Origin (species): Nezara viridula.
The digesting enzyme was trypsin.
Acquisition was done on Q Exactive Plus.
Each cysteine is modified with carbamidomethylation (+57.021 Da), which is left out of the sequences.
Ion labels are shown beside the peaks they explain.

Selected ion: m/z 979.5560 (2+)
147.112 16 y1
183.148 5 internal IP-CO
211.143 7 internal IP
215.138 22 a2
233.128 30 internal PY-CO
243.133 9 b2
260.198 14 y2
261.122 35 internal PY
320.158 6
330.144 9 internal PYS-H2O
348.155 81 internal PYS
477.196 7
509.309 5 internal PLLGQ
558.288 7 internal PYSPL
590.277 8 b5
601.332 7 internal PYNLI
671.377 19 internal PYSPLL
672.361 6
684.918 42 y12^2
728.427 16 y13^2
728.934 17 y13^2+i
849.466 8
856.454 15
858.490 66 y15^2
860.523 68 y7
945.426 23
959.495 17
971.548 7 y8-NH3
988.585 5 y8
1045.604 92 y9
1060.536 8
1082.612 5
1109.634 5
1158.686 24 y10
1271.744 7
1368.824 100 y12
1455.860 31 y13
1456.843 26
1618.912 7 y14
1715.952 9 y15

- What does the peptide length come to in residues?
  17 amino acid residues.

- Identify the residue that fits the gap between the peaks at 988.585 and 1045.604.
  The spacing of 57.019 matches glycine (G), whose residue mass is 57.021.

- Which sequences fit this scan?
  EIPYSPLLGQPYNLIIK (0.99)